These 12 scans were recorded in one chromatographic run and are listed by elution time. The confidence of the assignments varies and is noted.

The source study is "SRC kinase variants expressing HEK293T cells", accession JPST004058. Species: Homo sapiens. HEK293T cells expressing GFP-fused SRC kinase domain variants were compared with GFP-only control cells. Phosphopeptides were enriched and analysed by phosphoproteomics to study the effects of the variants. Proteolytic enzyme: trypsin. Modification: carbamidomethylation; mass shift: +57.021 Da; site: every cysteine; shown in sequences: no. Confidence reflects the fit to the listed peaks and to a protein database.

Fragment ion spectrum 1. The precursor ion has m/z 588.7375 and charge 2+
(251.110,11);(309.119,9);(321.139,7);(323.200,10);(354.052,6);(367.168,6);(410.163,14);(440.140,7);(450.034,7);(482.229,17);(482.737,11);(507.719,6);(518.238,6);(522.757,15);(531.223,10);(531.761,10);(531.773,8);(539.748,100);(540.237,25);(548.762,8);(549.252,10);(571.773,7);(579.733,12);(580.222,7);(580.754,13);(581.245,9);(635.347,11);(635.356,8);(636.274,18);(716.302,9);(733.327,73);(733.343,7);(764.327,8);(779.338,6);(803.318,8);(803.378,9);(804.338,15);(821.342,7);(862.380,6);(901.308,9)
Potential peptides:
1) DYPSSRDT[+79.9663]R, 0.35
2) DYPSS[+79.9663]RDTR, 0.30
3) DYPS[+79.9663]SRDTR, 0.20
Ion assignments for the leading candidate:
(251.110,11) n/a;(309.119,9) n/a;(321.139,7) n/a;(323.200,10) n/a;(354.052,6) n/a;(367.168,6) n/a;(410.163,14) n/a;(440.140,7) n/a;(450.034,7) n/a;(482.229,17) y8-H3PO4++;(482.737,11) n/a;(507.719,6) n/a;(518.238,6) n/a;(522.757,15) n/a;(531.223,10) y8++;(531.761,10) n/a;(531.773,8) n/a;(539.748,100) precursor-H3PO4++;(540.237,25) n/a;(548.762,8) n/a;(549.252,10) n/a;(571.773,7) n/a;(579.733,12) precursor-H2O++;(580.222,7) precursor-NH3++;(580.754,13) n/a;(581.245,9) n/a;(635.347,11) n/a;(635.356,8) n/a;(636.274,18) n/a;(716.302,9) n/a;(733.327,73) n/a;(733.343,7) n/a;(764.327,8) n/a;(779.338,6) n/a;(803.318,8) b7-H2O;(803.378,9) n/a;(804.338,15) n/a;(821.342,7) b7;(862.380,6) n/a;(901.308,9) n/a

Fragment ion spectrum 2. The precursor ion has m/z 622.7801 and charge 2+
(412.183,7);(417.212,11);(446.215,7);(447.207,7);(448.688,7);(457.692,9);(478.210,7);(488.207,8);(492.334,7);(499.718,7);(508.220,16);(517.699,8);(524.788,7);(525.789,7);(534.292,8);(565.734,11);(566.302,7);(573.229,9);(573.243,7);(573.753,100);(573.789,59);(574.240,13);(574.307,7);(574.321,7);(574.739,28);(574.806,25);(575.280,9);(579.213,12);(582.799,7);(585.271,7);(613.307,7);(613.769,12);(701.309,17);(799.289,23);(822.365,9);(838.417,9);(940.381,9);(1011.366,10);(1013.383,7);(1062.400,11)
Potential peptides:
1) S[+79.9663]RLSSAEEASK, 0.25
2) SRLS[+79.9663]SAEEASK, 0.20
3) SRLSS[+79.9663]AEEASK, 0.15
Ion assignments for the leading candidate:
(412.183,7) n/a;(417.212,11) n/a;(446.215,7) n/a;(447.207,7) n/a;(448.688,7) n/a;(457.692,9) n/a;(478.210,7) n/a;(488.207,8) n/a;(492.334,7) n/a;(499.718,7) n/a;(508.220,16) n/a;(517.699,8) n/a;(524.788,7) n/a;(525.789,7) n/a;(534.292,8) n/a;(565.734,11) n/a;(566.302,7) n/a;(573.229,9) n/a;(573.243,7) n/a;(573.753,100) n/a;(573.789,59) precursor-H3PO4++;(574.240,13) n/a;(574.307,7) n/a;(574.321,7) n/a;(574.739,28) n/a;(574.806,25) n/a;(575.280,9) n/a;(579.213,12) n/a;(582.799,7) n/a;(585.271,7) n/a;(613.307,7) n/a;(613.769,12) precursor-H2O++;(701.309,17) n/a;(799.289,23) n/a;(822.365,9) n/a;(838.417,9) n/a;(940.381,9) b8;(1011.366,10) n/a;(1013.383,7) n/a;(1062.400,11) n/a

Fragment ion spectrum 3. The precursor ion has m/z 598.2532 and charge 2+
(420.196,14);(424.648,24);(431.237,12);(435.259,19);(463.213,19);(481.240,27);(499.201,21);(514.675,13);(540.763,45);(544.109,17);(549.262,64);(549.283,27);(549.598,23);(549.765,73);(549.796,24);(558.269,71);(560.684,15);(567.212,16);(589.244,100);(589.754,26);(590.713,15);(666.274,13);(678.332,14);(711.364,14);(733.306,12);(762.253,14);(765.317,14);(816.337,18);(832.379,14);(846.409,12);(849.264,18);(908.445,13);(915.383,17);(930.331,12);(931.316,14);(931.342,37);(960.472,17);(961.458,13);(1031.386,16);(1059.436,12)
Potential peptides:
1) HNS[+79.9663]VEDSVTK, 0.99
Ion assignments:
(420.196,14) b4-H3PO4;(424.648,24) n/a;(431.237,12) n/a;(435.259,19) n/a;(463.213,19) n/a;(481.240,27) n/a;(499.201,21) n/a;(514.675,13) n/a;(540.763,45) n/a;(544.109,17) n/a;(549.262,64) precursor-H3PO4++;(549.283,27) y5;(549.598,23) n/a;(549.765,73) precursor-H3PO4++ 13C;(549.796,24) n/a;(558.269,71) n/a;(560.684,15) n/a;(567.212,16) n/a;(589.244,100) precursor-H2O++;(589.754,26) n/a;(590.713,15) n/a;(666.274,13) n/a;(678.332,14) y6;(711.364,14) n/a;(733.306,12) n/a;(762.253,14) b6;(765.317,14) n/a;(816.337,18) n/a;(832.379,14) n/a;(846.409,12) y8-H3PO4;(849.264,18) b7;(908.445,13) n/a;(915.383,17) n/a;(930.331,12) b8-H2O;(931.316,14) b8-NH3;(931.342,37) n/a;(960.472,17) y9-H3PO4;(961.458,13) n/a;(1031.386,16) b9-H2O;(1059.436,12) n/a

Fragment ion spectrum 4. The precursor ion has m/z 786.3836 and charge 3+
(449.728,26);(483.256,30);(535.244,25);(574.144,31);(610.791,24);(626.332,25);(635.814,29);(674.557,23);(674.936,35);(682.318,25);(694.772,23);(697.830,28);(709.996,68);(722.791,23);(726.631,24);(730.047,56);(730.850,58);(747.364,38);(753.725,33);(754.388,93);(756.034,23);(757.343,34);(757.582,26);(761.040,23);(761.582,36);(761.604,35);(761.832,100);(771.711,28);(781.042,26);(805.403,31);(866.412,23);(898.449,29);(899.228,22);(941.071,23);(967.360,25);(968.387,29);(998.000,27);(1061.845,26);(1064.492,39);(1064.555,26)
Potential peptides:
1) TKPTQAAGPSS[+79.9663]PQKPPTPEETK, 0.40
2) TKPTQAAGPS[+79.9663]SPQKPPTPEETK, 0.15
Ion assignments for the leading candidate:
(449.728,26) y8++;(483.256,30) n/a;(535.244,25) n/a;(574.144,31) n/a;(610.791,24) n/a;(626.332,25) y11++;(635.814,29) n/a;(674.557,23) n/a;(674.936,35) n/a;(682.318,25) n/a;(694.772,23) n/a;(697.830,28) n/a;(709.996,68) n/a;(722.791,23) n/a;(726.631,24) n/a;(730.047,56) n/a;(730.850,58) n/a;(747.364,38) n/a;(753.725,33) precursor-H3PO4+++;(754.388,93) n/a;(756.034,23) n/a;(757.343,34) n/a;(757.582,26) n/a;(761.040,23) n/a;(761.582,36) n/a;(761.604,35) n/a;(761.832,100) n/a;(771.711,28) n/a;(781.042,26) n/a;(805.403,31) n/a;(866.412,23) n/a;(898.449,29) y8;(899.228,22) n/a;(941.071,23) n/a;(967.360,25) n/a;(968.387,29) n/a;(998.000,27) n/a;(1061.845,26) n/a;(1064.492,39) y20++;(1064.555,26) n/a

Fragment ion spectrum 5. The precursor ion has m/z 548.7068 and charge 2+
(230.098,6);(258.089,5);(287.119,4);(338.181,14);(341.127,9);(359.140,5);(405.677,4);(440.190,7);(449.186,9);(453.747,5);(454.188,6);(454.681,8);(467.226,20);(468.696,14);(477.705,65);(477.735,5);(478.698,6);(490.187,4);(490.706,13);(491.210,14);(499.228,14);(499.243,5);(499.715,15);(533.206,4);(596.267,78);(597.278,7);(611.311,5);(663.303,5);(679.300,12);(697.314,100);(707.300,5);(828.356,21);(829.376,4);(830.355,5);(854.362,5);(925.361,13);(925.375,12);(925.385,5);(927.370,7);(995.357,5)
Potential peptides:
1) TS[+79.9663]MTEEYR, 0.85
2) T[+79.9663]SMTEEYR, 0.10
Ion assignments for the leading candidate:
(230.098,6) n/a;(258.089,5) n/a;(287.119,4) n/a;(338.181,14) y2;(341.127,9) n/a;(359.140,5) n/a;(405.677,4) y6-H2O++;(440.190,7) n/a;(449.186,9) y7-H3PO4++;(453.747,5) n/a;(454.188,6) n/a;(454.681,8) n/a;(467.226,20) y3;(468.696,14) n/a;(477.705,65) n/a;(477.735,5) n/a;(478.698,6) n/a;(490.187,4) n/a;(490.706,13) n/a;(491.210,14) n/a;(499.228,14) n/a;(499.243,5) n/a;(499.715,15) precursor-H3PO4++;(533.206,4) n/a;(596.267,78) y4;(597.278,7) n/a;(611.311,5) n/a;(663.303,5) n/a;(679.300,12) y5-H2O;(697.314,100) y5;(707.300,5) n/a;(828.356,21) y6;(829.376,4) n/a;(830.355,5) n/a;(854.362,5) n/a;(925.361,13) n/a;(925.375,12) n/a;(925.385,5) n/a;(927.370,7) n/a;(995.357,5) y7

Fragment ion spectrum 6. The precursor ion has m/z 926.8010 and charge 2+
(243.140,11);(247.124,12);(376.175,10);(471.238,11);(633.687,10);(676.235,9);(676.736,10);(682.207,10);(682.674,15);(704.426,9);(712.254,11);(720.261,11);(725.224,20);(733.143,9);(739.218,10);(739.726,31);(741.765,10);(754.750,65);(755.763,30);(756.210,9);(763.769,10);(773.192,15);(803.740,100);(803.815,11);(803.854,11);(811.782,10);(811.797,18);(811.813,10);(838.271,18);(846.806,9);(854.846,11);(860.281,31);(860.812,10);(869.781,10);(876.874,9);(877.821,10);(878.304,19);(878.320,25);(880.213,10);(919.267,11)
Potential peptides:
1) NS[+79.9663]ATCHSEDS[+79.9663]DLEID, 0.30
2) NSAT[+79.9663]CHSEDS[+79.9663]DLEID, 0.20
3) NSATCHS[+79.9663]EDS[+79.9663]DLEID, 0.20
4) NS[+79.9663]ATCHS[+79.9663]EDSDLEID, 0.10
Ion assignments for the leading candidate:
(243.140,11) n/a;(247.124,12) y2;(376.175,10) y3;(471.238,11) y4-H2O;(633.687,10) b11-H3PO4++;(676.235,9) n/a;(676.736,10) n/a;(682.207,10) n/a;(682.674,15) b11++;(704.426,9) n/a;(712.254,11) n/a;(720.261,11) n/a;(725.224,20) n/a;(733.143,9) n/a;(739.218,10) b12++;(739.726,31) n/a;(741.765,10) y12-H2O++;(754.750,65) b13-H3PO4++;(755.763,30) n/a;(756.210,9) n/a;(763.769,10) n/a;(773.192,15) n/a;(803.740,100) b13++;(803.815,11) n/a;(803.854,11) n/a;(811.782,10) n/a;(811.797,18) n/a;(811.813,10) n/a;(838.271,18) n/a;(846.806,9) n/a;(854.846,11) n/a;(860.281,31) b14++;(860.812,10) n/a;(869.781,10) y14++;(876.874,9) n/a;(877.821,10) precursor-H3PO4++;(878.304,19) n/a;(878.320,25) n/a;(880.213,10) n/a;(919.267,11) n/a

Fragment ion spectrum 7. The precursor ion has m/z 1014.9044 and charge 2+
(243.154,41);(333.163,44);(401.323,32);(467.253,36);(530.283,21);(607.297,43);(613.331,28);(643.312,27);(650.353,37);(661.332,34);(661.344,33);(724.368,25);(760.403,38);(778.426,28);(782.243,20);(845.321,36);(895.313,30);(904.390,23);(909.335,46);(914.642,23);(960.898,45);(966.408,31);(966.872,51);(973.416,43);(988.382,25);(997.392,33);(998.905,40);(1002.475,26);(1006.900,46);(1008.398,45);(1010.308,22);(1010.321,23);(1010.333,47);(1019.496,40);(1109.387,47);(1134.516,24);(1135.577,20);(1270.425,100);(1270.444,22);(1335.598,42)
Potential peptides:
1) VLESTMVCVDNSEY[+79.9663]M[+15.9949]R, 0.90
Ion assignments:
(243.154,41) n/a;(333.163,44) n/a;(401.323,32) n/a;(467.253,36) n/a;(530.283,21) b5;(607.297,43) n/a;(613.331,28) n/a;(643.312,27) b6-H2O;(650.353,37) n/a;(661.332,34) b6;(661.344,33) n/a;(724.368,25) n/a;(760.403,38) b7;(778.426,28) n/a;(782.243,20) n/a;(845.321,36) n/a;(895.313,30) y6;(904.390,23) n/a;(909.335,46) n/a;(914.642,23) n/a;(960.898,45) n/a;(966.408,31) n/a;(966.872,51) n/a;(973.416,43) n/a;(988.382,25) n/a;(997.392,33) n/a;(998.905,40) n/a;(1002.475,26) n/a;(1006.900,46) n/a;(1008.398,45) n/a;(1010.308,22) n/a;(1010.321,23) n/a;(1010.333,47) y7;(1019.496,40) b9;(1109.387,47) y8;(1134.516,24) b10;(1135.577,20) n/a;(1270.425,100) n/a;(1270.444,22) n/a;(1335.598,42) b12

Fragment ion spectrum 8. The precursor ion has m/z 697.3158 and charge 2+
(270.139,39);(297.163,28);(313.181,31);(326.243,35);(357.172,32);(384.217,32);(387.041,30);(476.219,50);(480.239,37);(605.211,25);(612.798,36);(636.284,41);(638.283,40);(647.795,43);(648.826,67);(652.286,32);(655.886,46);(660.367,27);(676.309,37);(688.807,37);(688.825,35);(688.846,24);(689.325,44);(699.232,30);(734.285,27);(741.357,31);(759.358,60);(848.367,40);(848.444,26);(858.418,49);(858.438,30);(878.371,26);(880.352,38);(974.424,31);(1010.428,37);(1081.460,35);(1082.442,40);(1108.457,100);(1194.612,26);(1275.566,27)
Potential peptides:
1) QALAYLEQSY[+79.9663]K, 0.75
Ion assignments:
(270.139,39) n/a;(297.163,28) n/a;(313.181,31) b3;(326.243,35) n/a;(357.172,32) n/a;(384.217,32) b4;(387.041,30) n/a;(476.219,50) n/a;(480.239,37) n/a;(605.211,25) n/a;(612.798,36) n/a;(636.284,41) n/a;(638.283,40) n/a;(647.795,43) n/a;(648.826,67) n/a;(652.286,32) n/a;(655.886,46) n/a;(660.367,27) b6;(676.309,37) n/a;(688.807,37) precursor-NH3++;(688.825,35) n/a;(688.846,24) n/a;(689.325,44) n/a;(699.232,30) n/a;(734.285,27) y5;(741.357,31) n/a;(759.358,60) n/a;(848.367,40) n/a;(848.444,26) n/a;(858.418,49) n/a;(858.438,30) n/a;(878.371,26) n/a;(880.352,38) n/a;(974.424,31) n/a;(1010.428,37) y7;(1081.460,35) y8;(1082.442,40) n/a;(1108.457,100) n/a;(1194.612,26) n/a;(1275.566,27) n/a

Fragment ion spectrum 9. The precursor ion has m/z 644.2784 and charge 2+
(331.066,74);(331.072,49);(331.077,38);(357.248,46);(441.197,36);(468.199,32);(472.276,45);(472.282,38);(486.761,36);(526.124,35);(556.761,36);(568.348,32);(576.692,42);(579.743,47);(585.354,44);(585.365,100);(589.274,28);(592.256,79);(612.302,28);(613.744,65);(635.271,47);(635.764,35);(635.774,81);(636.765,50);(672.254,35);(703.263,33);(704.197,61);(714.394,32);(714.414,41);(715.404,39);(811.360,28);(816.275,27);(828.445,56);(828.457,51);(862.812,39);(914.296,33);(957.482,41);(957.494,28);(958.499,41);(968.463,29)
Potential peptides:
1) SY[+79.9663]ENELDPLK, 0.90
2) S[+79.9663]YENELDPLK, 0.10
Ion assignments for the leading candidate:
(331.066,74) n/a;(331.072,49) b2;(331.077,38) n/a;(357.248,46) y3;(441.197,36) n/a;(468.199,32) n/a;(472.276,45) y4;(472.282,38) n/a;(486.761,36) n/a;(526.124,35) n/a;(556.761,36) n/a;(568.348,32) n/a;(576.692,42) n/a;(579.743,47) n/a;(585.354,44) n/a;(585.365,100) y5;(589.274,28) n/a;(592.256,79) y9-NH3++;(612.302,28) n/a;(613.744,65) n/a;(635.271,47) precursor-H2O++;(635.764,35) precursor-NH3++;(635.774,81) n/a;(636.765,50) n/a;(672.254,35) n/a;(703.263,33) n/a;(704.197,61) n/a;(714.394,32) y6;(714.414,41) n/a;(715.404,39) n/a;(811.360,28) n/a;(816.275,27) b6;(828.445,56) y7;(828.457,51) n/a;(862.812,39) n/a;(914.296,33) b7-NH3;(957.482,41) n/a;(957.494,28) y8;(958.499,41) n/a;(968.463,29) n/a

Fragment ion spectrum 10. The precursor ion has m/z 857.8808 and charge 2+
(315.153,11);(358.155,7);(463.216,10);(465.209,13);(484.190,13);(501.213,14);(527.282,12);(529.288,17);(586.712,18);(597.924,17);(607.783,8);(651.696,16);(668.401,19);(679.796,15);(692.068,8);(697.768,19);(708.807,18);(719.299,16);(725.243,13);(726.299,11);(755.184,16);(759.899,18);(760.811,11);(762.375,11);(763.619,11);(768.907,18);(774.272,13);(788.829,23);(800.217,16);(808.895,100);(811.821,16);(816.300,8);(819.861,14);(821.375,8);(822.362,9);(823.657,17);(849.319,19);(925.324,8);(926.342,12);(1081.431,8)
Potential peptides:
1) GEIGGLSLS[+79.9663]PS[+79.9663]PERR, 0.45
2) GEIGGLS[+79.9663]LSPS[+79.9663]PERR, 0.10
Ion assignments for the leading candidate:
(315.153,11) n/a;(358.155,7) n/a;(463.216,10) n/a;(465.209,13) n/a;(484.190,13) n/a;(501.213,14) n/a;(527.282,12) b6;(529.288,17) n/a;(586.712,18) n/a;(597.924,17) n/a;(607.783,8) n/a;(651.696,16) n/a;(668.401,19) n/a;(679.796,15) y11++;(692.068,8) n/a;(697.768,19) n/a;(708.807,18) n/a;(719.299,16) n/a;(725.243,13) n/a;(726.299,11) n/a;(755.184,16) n/a;(759.899,18) n/a;(760.811,11) n/a;(762.375,11) n/a;(763.619,11) n/a;(768.907,18) n/a;(774.272,13) n/a;(788.829,23) n/a;(800.217,16) n/a;(808.895,100) precursor-H3PO4++;(811.821,16) n/a;(816.300,8) n/a;(819.861,14) n/a;(821.375,8) y6;(822.362,9) n/a;(823.657,17) n/a;(849.319,19) n/a;(925.324,8) n/a;(926.342,12) n/a;(1081.431,8) n/a

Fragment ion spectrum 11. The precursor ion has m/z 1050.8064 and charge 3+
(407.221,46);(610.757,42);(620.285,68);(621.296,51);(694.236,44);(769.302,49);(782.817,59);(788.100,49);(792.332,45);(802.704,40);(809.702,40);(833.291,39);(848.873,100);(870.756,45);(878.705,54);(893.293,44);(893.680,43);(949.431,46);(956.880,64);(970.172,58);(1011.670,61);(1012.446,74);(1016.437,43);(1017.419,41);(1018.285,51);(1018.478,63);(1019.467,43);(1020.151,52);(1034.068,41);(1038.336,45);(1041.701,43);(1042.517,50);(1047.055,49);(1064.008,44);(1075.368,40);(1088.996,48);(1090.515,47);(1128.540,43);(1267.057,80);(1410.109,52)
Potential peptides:
1) VEGSPTEEANLPTELQDNSLS[+79.9663]PAASEAGEK, 0.55
2) VEGSPTEEANLPTELQDNS[+79.9663]LSPAASEAGEK, 0.05
Ion assignments for the leading candidate:
(407.221,46) n/a;(610.757,42) n/a;(620.285,68) y6;(621.296,51) n/a;(694.236,44) n/a;(769.302,49) n/a;(782.817,59) n/a;(788.100,49) n/a;(792.332,45) y15++;(802.704,40) n/a;(809.702,40) n/a;(833.291,39) n/a;(848.873,100) y16++;(870.756,45) n/a;(878.705,54) n/a;(893.293,44) n/a;(893.680,43) n/a;(949.431,46) n/a;(956.880,64) n/a;(970.172,58) n/a;(1011.670,61) n/a;(1012.446,74) y19++;(1016.437,43) n/a;(1017.419,41) n/a;(1018.285,51) n/a;(1018.478,63) n/a;(1019.467,43) n/a;(1020.151,52) n/a;(1034.068,41) n/a;(1038.336,45) n/a;(1041.701,43) n/a;(1042.517,50) n/a;(1047.055,49) n/a;(1064.008,44) n/a;(1075.368,40) n/a;(1088.996,48) n/a;(1090.515,47) n/a;(1128.540,43) y12-H3PO4;(1267.057,80) n/a;(1410.109,52) n/a

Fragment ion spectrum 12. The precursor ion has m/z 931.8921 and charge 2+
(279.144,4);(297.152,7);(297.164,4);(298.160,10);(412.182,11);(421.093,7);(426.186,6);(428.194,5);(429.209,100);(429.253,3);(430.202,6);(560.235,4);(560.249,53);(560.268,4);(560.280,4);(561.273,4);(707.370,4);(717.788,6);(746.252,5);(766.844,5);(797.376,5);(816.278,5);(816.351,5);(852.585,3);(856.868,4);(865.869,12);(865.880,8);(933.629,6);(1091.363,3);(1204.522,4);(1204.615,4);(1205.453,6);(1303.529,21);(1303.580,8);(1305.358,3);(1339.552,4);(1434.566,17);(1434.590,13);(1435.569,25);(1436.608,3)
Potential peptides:
1) [-17.0265]-QEGQVGHY[+79.9663]ELVMPQAN, 0.90
Ion assignments:
(279.144,4) n/a;(297.152,7) int PQA;(297.164,4) n/a;(298.160,10) n/a;(412.182,11) y4-NH3;(421.093,7) n/a;(426.186,6) n/a;(428.194,5) int MPQA;(429.209,100) y4;(429.253,3) n/a;(430.202,6) n/a;(560.235,4) n/a;(560.249,53) y5;(560.268,4) n/a;(560.280,4) n/a;(561.273,4) n/a;(707.370,4) n/a;(717.788,6) b12++;(746.252,5) n/a;(766.844,5) n/a;(797.376,5) n/a;(816.278,5) n/a;(816.351,5) n/a;(852.585,3) n/a;(856.868,4) b15-H2O++;(865.869,12) b15++;(865.880,8) n/a;(933.629,6) n/a;(1091.363,3) b9;(1204.522,4) n/a;(1204.615,4) n/a;(1205.453,6) n/a;(1303.529,21) b11;(1303.580,8) n/a;(1305.358,3) n/a;(1339.552,4) n/a;(1434.566,17) b12;(1434.590,13) n/a;(1435.569,25) b12 13C;(1436.608,3) n/a